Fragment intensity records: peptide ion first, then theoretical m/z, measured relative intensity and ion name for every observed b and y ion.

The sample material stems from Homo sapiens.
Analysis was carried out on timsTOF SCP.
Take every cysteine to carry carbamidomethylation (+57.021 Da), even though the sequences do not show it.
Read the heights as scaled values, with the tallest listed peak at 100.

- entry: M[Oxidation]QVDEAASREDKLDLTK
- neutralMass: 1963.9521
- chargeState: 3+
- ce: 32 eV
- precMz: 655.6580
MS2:
276.101, 51 "b2"; 361.245, 63 "y3"; 375.170, 80 "b3"; 602.830, 83 "y10²⁺";
638.349, 100 "y11²⁺"; 673.867, 38 "y12²⁺"; 690.276, 38 "b6"; 738.389, 95 "y13²⁺";
761.313, 62 "b7"; 795.902, 76 "y14²⁺"; 845.436, 66 "y15²⁺"; 859.407, 66 "b15²⁺";
909.466, 96 "y16²⁺"; 909.931, 51 "b16²⁺"; 1248.516, 30 "b11"
$$$$

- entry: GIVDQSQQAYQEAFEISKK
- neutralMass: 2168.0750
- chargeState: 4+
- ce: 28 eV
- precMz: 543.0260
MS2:
275.208, 37 "y2"; 362.240, 52 "y3"; 376.221, 39 "y6²⁺"; 385.208, 78 "b4";
475.324, 35 "y4"; 476.261, 36 "y8²⁺"; 600.299, 50 "b6"; 604.366, 73 "y5";
621.822, 51 "y10²⁺"; 657.340, 23 "y11²⁺"; 751.435, 41 "y6"; 785.399, 28 "y13²⁺";
822.472, 48 "y7"; 892.944, 70 "y15²⁺"; 950.458, 100 "y16²⁺"; 951.515, 47 "y8";
1079.573, 46 "y9"
$$$$

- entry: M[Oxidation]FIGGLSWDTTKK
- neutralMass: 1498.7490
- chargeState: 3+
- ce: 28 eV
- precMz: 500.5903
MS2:
239.155, 85 "y4²⁺"; 295.111, 60 "b2"; 376.255, 71 "y3"; 408.195, 57 "b3";
477.303, 100 "y4"; 546.788, 63 "y10²⁺"; 592.330, 94 "y5"; 603.330, 57 "y11²⁺";
722.354, 44 "b7"; 778.409, 56 "y6"; 865.441, 34 "y7"; 978.525, 18 "y8";
1092.568, 27 "y10"
$$$$

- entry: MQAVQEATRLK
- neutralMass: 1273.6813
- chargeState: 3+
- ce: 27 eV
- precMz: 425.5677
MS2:
260.106, 35 "b2"; 331.143, 39 "b3"; 416.298, 38 "y3"; 423.246, 32 "y7²⁺";
430.212, 41 "b4"; 472.780, 28 "y8²⁺"; 508.298, 89 "y9²⁺"; 517.346, 63 "y4";
558.270, 9 "b5"; 572.328, 46 "y10²⁺"; 588.383, 100 "y5"; 687.313, 22 "b6";
717.425, 95 "y6"; 845.484, 47 "y7"; 944.552, 20 "y8"; 1015.589, 7 "y9"
$$$$

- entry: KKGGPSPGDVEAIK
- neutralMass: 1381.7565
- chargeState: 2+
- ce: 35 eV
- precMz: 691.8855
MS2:
257.197, 75 "b2"; 331.234, 75 "y3"; 371.240, 89 "b4"; 460.277, 100 "y4";
555.325, 35 "b6"; 559.345, 90 "y5"; 709.399, 86 "b8"; 824.426, 79 "b9";
828.446, 20 "y8"; 923.495, 72 "b10"; 1052.537, 21 "b11"; 1126.574, 54 "y12";
1254.669, 46 "y13"
$$$$

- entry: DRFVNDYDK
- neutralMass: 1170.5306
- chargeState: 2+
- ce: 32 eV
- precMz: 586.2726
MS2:
262.140, 100 "y2"; 272.135, 47 "b2"; 419.204, 46 "b3"; 425.203, 43 "y3";
518.272, 65 "b4"; 540.230, 27 "y4"; 632.315, 39 "b5"; 654.273, 40 "y5";
747.342, 69 "b6"; 753.341, 28 "y6"; 900.410, 27 "y7"; 910.405, 37 "b7";
1025.432, 27 "b8"
$$$$

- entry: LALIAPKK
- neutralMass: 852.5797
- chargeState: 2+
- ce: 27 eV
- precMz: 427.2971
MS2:
298.213, 49 "b3"; 372.261, 48 "y3"; 443.298, 73 "y4"; 556.382, 22 "y5";
669.466, 100 "y6"; 740.503, 33 "y7"
$$$$

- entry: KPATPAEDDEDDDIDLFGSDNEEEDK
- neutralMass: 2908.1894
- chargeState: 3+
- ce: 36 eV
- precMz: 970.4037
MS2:
262.140, 38 "y2"; 391.182, 57 "y3"; 398.240, 13 "b4"; 520.225, 25 "y4";
585.233, 68 "y10²⁺"; 642.765, 69 "b12²⁺"; 700.278, 74 "b13²⁺"; 755.831, 47 "y13²⁺";
756.820, 100 "b14²⁺"; 763.310, 59 "y6"; 814.334, 59 "b15²⁺"; 870.858, 45 "y15²⁺";
870.876, 75 "b16²⁺"; 878.337, 46 "y7"; 944.410, 65 "b17²⁺"; 965.369, 21 "y8";
1016.437, 84 "b19²⁺"; 1022.391, 69 "y9"; 1073.950, 56 "b20²⁺"; 1169.459, 14 "y10";
1169.496, 40 "b11"; 1172.441, 26 "y20²⁺"
$$$$

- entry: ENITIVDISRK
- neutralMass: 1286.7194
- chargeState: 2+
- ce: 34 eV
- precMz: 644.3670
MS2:
244.093, 100 "b2"; 357.177, 99 "b3"; 390.246, 5 "y3"; 458.225, 24 "b4";
503.330, 65 "y4"; 571.309, 53 "b5"; 618.357, 81 "y5"; 670.377, 29 "b6";
717.425, 84 "y6"; 830.509, 32 "y7"; 931.557, 37 "y8"; 1044.641, 43 "y9"
$$$$

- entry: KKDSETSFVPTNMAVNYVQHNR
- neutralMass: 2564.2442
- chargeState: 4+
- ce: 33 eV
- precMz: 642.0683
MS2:
289.162, 67 "y2"; 345.177, 92 "b6²⁺"; 388.693, 92 "b7²⁺"; 426.221, 79 "y3";
459.256, 62 "b4"; 462.227, 58 "b8²⁺"; 465.731, 76 "y7²⁺"; 550.783, 62 "y9²⁺";
554.279, 70 "y4"; 560.288, 100 "b10²⁺"; 588.299, 77 "b5"; 616.304, 78 "y10²⁺";
653.348, 62 "y5"; 673.325, 76 "y11²⁺"; 689.346, 56 "b6"; 723.849, 79 "y12²⁺";
772.375, 67 "y13²⁺"; 776.378, 34 "b7"; 816.411, 66 "y6"; 821.910, 57 "y14²⁺";
895.444, 70 "y15²⁺"; 923.447, 31 "b8"; 930.454, 57 "y7"; 1022.515, 62 "b9";
1029.522, 41 "y8"; 1100.560, 28 "y9"
$$$$

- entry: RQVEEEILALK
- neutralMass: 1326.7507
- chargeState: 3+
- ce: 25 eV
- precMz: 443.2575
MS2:
331.234, 74 "y3"; 384.235, 68 "b3"; 444.318, 78 "y4"; 513.278, 47 "b4";
557.402, 49 "y5"; 642.321, 100 "b5"; 686.445, 45 "y6"
$$$$

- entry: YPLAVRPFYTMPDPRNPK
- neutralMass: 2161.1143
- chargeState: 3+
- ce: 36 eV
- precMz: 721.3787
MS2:
261.123, 65 "b2"; 306.185, 98 "y5²⁺"; 374.207, 76 "b3"; 412.225, 84 "y7²⁺";
445.245, 81 "b4"; 472.771, 71 "b8²⁺"; 528.269, 74 "y9²⁺"; 544.313, 80 "b5";
554.303, 62 "b9²⁺"; 604.827, 60 "b10²⁺"; 611.362, 100 "y5"; 670.347, 81 "b11²⁺";
726.389, 37 "y6"; 776.387, 22 "b13²⁺"; 823.442, 43 "y7"; 859.446, 66 "y14²⁺";
894.964, 75 "y15²⁺"; 944.535, 24 "b8"; 951.506, 71 "y16²⁺"; 959.985, 33 "b16²⁺";
1000.033, 41 "y17²⁺"; 1008.512, 67 "b17²⁺"; 1208.646, 6 "b10"
$$$$